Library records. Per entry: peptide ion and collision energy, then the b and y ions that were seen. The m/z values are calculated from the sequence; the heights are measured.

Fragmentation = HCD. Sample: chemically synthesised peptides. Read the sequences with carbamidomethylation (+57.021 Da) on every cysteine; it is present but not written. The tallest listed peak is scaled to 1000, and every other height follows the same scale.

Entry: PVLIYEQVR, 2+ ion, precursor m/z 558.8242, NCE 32
-----
- 175.119, 200 "y1"
- 197.128, 660 "b2"
- 274.187, 20 "y2"
- 310.213, 390 "b3"
- 402.246, 60 "y3"
- 423.297, 40 "b4"
- 531.289, 130 "y4"
- 694.352, 570 "y5"
- 807.436, 680 "y6"
- 920.520, 1000 "y7"
- 1019.588, 190 "y8"
-----

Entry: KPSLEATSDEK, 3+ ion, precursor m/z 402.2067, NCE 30
-----
- 147.113, 650 "y1"
- 157.097, 100 "b3²⁺"
- 226.155, 430 "b2"
- 239.611, 50 "y4²⁺"
- 276.155, 720 "y2"
- 278.160, 20 "b5²⁺"
- 290.135, 90 "y5²⁺"
- 313.187, 150 "b3"
- 391.182, 290 "y3"
- 426.271, 750 "b4"
- 478.214, 1000 "y4"
- 529.754, 140 "b10²⁺"
- 555.314, 730 "b5"
- 579.262, 710 "y5"
- 626.351, 450 "b6"
- 650.299, 410 "y6"
- 779.342, 30 "y7"
-----

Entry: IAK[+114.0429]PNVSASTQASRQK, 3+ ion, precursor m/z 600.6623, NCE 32
-----
- 147.113, 30 "y1"
- 185.128, 40 "b2"
- 359.204, 20 "y6²⁺"
- 409.728, 20 "y7²⁺"
- 427.266, 280 "b3"
- 431.272, 10 "y3"
- 453.244, 20 "y8²⁺"
- 488.762, 10 "y9²⁺"
- 518.305, 50 "y4"
- 532.278, 50 "y10²⁺"
- 581.812, 30 "y11²⁺"
- 589.342, 100 "y5"
- 638.362, 10 "b5"
- 638.834, 50 "y12²⁺"
- 687.360, 1000 "y13²⁺"
- 717.400, 80 "y6"
- 737.430, 20 "b6"
- 808.429, 150 "y14²⁺"
- 818.448, 60 "y7"
- 843.948, 70 "y15²⁺"
- 905.480, 100 "y8"
- 976.517, 80 "y9"
- 1063.549, 130 "y10"
- 1162.617, 30 "y11"
- 1276.660, 10 "y12"
- 1373.713, 30 "y13"
-----

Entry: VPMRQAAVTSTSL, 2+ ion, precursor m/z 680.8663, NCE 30
-----
- 132.102, 115 "y1"
- 197.128, 62 "b2"
- 219.134, 719 "y2"
- 320.182, 208 "y3"
- 328.169, 62 "b3"
- 377.705, 302 "b7²⁺"
- 407.214, 62 "y4"
- 427.239, 260 "b8²⁺"
- 477.763, 302 "b9²⁺"
- 484.270, 31 "b4"
- 508.261, 135 "y5"
- 521.279, 73 "b10²⁺"
- 607.330, 31 "y6"
- 612.329, 42 "b5"
- 631.332, 73 "y12²⁺"
- 683.366, 156 "b6"
- 754.403, 562 "b7"
- 853.471, 1000 "b8"
- 954.519, 469 "b9"
- 1041.551, 260 "b10"
- 1142.599, 240 "b11"
- 1164.604, 42 "y11"
- 1229.631, 52 "b12"
- 1261.657, 42 "y12"
-----

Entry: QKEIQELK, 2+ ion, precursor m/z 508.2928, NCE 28
-----
- 147.113, 160 "y1"
- 260.197, 110 "y2"
- 389.239, 80 "y3"
- 444.263, 50 "y7²⁺"
- 499.287, 1000 "b4"
- 517.298, 80 "y4"
- 630.382, 80 "y5"
- 756.389, 20 "b6"
- 759.425, 200 "y6"
- 887.520, 50 "y7"
-----

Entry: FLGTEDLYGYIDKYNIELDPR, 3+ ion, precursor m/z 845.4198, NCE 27
-----
- 175.119, 30 "y1"
- 261.160, 130 "b2"
- 272.172, 1000 "y2"
- 318.181, 30 "b3"
- 387.199, 10 "y3"
- 419.229, 20 "b4"
- 500.283, 10 "y4"
- 629.325, 50 "y5"
- 663.298, 20 "b6"
- 688.364, 20 "y11²⁺"
- 742.409, 30 "y6"
- 758.372, 20 "b13²⁺"
- 769.896, 10 "y12²⁺"
- 776.383, 10 "b7"
- 798.407, 60 "y13²⁺"
- 856.452, 40 "y7"
- 879.938, 80 "y14²⁺"
- 936.481, 50 "y15²⁺"
- 993.994, 70 "y16²⁺"
- 1019.516, 40 "y8"
- 1058.515, 80 "y17²⁺"
- 1109.039, 50 "y18²⁺"
- 1137.550, 430 "y19²⁺"
- 1147.611, 20 "y9"
- 1194.092, 30 "y20²⁺"
- 1262.638, 30 "y10"
- 1375.722, 20 "y11"
- 1595.806, 30 "y13"
-----

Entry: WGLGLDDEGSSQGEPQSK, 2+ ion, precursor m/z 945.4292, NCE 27
-----
- 147.113, 48 "y1"
- 234.145, 119 "y2"
- 244.108, 190 "b2"
- 357.192, 71 "b3"
- 414.214, 95 "b4"
- 459.256, 1000 "y4"
- 527.298, 95 "b5"
- 588.299, 48 "y5"
- 642.325, 95 "b6"
- 645.320, 214 "y6"
- 757.352, 71 "b7"
- 767.337, 48 "y15²⁺"
- 773.379, 71 "y7"
- 823.879, 143 "y16²⁺"
- 860.411, 143 "y8"
- 886.394, 48 "b8"
- 947.443, 95 "y9"
- 1004.464, 286 "y10"
- 1133.507, 167 "y11"
- 1245.538, 71 "b12"
- 1248.534, 190 "y12"
- 1363.561, 310 "y13"
- 1431.602, 214 "b14"
- 1476.645, 71 "y14"
- 1533.666, 167 "y15"
-----